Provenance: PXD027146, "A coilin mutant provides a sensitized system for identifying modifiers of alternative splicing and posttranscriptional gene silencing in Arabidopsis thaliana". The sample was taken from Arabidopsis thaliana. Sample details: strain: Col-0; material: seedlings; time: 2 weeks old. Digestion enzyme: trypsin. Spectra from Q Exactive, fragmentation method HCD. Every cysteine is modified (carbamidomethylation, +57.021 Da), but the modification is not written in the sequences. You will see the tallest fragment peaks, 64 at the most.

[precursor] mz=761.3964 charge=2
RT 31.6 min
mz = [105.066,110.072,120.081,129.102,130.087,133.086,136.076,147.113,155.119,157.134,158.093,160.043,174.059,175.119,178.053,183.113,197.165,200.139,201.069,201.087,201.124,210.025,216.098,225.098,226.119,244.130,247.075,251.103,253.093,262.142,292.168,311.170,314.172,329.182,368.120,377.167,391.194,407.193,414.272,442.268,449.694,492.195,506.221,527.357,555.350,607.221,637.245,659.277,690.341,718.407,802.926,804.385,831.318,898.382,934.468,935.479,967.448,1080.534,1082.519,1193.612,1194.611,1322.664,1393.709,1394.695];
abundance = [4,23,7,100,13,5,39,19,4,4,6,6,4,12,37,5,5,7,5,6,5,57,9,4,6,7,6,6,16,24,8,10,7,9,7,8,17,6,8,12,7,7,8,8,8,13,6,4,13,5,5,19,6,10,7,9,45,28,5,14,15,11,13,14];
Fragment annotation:
mz,ion
175.12,y1 +R
391.19,y3 +ES
506.22,y4 +D
690.34,y6 +AI
804.39,y7 +N
967.45,y8 +Y
1080.53,y9 +L
1193.61,y10 +L
1322.66,y11 +E
200.14,b2 +KA
329.18,b3 +E
442.27,b4 +L
555.35,b5 +L
718.41,b6 +Y
158.09,y1-NH3
183.11,b2-NH3
311.17,b3-H2O
414.27,a4
527.36,a5
314.17,internal AEL
136.08,Imm-Y
1194.61,y10+i
Possible sequences:
  KAELLYNAIDESR, 99%
Chemical formula: C66H108N18O23 | Monoisotopic mass: 1520.7835 Da | Precursor neutral mass: 1520.778 Da